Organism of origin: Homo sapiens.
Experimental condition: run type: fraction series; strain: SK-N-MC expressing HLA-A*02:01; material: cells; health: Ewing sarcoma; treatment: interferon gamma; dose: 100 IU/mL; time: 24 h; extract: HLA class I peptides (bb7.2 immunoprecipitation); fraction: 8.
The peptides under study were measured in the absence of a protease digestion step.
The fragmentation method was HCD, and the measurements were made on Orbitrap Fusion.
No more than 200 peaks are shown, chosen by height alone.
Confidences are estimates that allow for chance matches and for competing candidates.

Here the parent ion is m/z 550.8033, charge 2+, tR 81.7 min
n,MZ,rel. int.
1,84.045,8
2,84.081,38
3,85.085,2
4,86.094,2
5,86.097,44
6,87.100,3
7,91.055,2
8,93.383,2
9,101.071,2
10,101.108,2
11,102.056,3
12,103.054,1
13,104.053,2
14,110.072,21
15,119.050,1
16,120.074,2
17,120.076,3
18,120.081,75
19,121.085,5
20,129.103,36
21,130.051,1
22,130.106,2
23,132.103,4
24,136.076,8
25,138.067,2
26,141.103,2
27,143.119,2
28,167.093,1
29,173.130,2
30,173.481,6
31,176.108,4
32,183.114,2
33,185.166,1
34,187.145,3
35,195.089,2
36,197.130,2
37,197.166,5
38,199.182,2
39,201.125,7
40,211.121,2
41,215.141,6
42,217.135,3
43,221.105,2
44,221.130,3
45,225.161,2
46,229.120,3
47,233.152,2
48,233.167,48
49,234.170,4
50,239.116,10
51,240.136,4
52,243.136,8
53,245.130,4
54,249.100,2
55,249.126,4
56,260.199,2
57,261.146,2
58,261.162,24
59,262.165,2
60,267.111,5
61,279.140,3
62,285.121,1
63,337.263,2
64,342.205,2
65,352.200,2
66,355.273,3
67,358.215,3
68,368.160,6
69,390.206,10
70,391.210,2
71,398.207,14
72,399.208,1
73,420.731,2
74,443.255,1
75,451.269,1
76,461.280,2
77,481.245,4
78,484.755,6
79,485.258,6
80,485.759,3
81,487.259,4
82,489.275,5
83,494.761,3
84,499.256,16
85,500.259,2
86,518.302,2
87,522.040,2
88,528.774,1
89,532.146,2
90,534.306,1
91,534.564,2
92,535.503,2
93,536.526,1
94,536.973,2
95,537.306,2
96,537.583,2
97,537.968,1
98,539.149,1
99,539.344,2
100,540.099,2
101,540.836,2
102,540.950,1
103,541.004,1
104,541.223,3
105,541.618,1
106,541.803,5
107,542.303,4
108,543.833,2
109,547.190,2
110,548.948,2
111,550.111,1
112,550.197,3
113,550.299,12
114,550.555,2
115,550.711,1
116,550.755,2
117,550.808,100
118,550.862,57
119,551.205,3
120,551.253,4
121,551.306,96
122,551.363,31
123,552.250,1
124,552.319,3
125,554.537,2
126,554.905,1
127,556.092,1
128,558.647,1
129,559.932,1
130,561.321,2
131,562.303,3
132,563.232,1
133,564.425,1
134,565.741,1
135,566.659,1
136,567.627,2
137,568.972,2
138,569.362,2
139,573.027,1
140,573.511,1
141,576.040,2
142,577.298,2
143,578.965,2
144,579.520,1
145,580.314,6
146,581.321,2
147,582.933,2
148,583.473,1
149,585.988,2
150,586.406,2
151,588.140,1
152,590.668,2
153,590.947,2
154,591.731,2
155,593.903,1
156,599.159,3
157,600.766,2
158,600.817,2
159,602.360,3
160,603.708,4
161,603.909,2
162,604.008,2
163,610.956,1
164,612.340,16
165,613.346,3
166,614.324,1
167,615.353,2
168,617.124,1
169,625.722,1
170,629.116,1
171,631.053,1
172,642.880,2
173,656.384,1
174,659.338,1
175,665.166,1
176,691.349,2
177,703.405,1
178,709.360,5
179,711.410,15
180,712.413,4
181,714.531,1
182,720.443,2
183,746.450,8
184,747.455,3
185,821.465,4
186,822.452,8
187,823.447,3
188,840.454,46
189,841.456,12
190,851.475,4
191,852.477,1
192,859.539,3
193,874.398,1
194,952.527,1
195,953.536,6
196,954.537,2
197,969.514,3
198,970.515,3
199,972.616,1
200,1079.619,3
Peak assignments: 132.103 y1, 261.146 y2, 398.207 y3, 499.256 y4, 612.340 y5, 711.410 y6, 953.536 y8, 261.162 b2, 390.206 b3, 489.275 b4, 602.360 b5, 703.405 b6, 969.514 b8, 485.258 b8++, 243.136 y2-H2O, 481.245 y4-H2O, 822.452 b7-H2O, 233.167 a2, 461.280 a4, 541.803 precursor-H2O++, 550.808 precursor++, 187.145 int IT-CO, 197.130 int IT-H2O, 201.125 int EV-CO, 211.121 int TH-CO, 215.141 int IT, 221.105 int TH-H2O, 229.120 int EV, 239.116 int TH, 249.100 int HE-H2O, 267.111 int HE, 342.205 int LEV, 352.200 int ITH, 368.160 int THE, 443.255 int EVIT, 451.269 int VITH, 84.045 imm. E-H2O, 86.097 imm. L/I, 102.056 imm. E, 110.072 imm. H, 120.081 imm. F, 87.100 imm. L/I isotope, 121.085 imm. F isotope, 234.170 a2 isotope, 262.165 b2 isotope, 391.210 b3 isotope, 399.208 y3 isotope, 485.759 b8++ isotope, 500.259 y4 isotope, 542.303 precursor-H2O++ isotope, 613.346 y5 isotope, 712.413 y6 isotope, 954.537 y8 isotope, 970.515 b8 isotope
Assignment: FLEVITHEL
Estimated confidence: very high
Mods: none | Formula: C52H81N11O15 | Matched intensity: 46% | Cleavages seen: 8 of 8 | Source protein: Ribosome quality control complex subunit NEMF (NEMF, O60524) | Location: 945-953 | Precursor neutral mass: 1099.592 Da | Order taken from the database: none